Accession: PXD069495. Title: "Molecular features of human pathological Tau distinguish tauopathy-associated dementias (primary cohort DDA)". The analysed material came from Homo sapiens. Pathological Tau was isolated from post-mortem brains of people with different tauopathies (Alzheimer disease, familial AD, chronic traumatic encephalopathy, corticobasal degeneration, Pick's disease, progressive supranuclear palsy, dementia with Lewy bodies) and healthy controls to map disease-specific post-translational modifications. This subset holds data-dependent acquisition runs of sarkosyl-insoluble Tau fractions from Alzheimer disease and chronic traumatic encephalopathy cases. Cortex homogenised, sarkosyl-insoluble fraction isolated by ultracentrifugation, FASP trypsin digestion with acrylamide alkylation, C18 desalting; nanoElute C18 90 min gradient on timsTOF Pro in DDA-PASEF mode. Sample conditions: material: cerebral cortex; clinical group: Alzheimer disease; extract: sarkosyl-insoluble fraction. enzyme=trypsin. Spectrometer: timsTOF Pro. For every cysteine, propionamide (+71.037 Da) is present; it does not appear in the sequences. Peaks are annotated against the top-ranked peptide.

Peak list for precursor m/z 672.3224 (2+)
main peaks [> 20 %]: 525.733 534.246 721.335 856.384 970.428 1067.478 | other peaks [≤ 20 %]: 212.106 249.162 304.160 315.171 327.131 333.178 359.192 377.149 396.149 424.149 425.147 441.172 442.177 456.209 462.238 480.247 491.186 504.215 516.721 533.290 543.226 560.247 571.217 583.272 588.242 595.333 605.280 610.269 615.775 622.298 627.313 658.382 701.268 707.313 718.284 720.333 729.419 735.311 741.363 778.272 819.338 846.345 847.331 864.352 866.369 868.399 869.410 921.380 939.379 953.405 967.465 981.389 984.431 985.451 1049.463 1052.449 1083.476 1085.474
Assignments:
* 212.106 = int(PN)
* 249.162 = a(2)
* 315.171 = y(3)-H2O
* 327.131 = int(PND)
* 333.178 = y(3)
* 377.149 = int(DNF)
* 441.172 = int(PNDN)
* 462.238 = y(4)-H2O
* 480.247 = y(4)
* 491.186 = int(NDNF)
* 525.733 = y(9)-NH3²⁺
* 534.246 = y(9)²⁺
* 588.242 = int(PNDNF)
* 615.775 = y(10)²⁺
* 627.313 = y(5)
* 735.311 = int(PNDNFF)
* 741.363 = y(6)
* 856.384 = y(7)
* 953.405 = y(8)-NH3
* 970.428 = y(8)
* 1049.463 = y(9)-H2O
* 1067.478 = y(9)
Likeliest peptide: LYPNDNFFEGK (high)
Modifications: none
Monoisotopic mass: 1342.6194 Da
Mass error: +8.1 ppm
Matched intensity: 65%
Cleavages seen: 8 of 10
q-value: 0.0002
Measured neutral mass: 1342.630 Da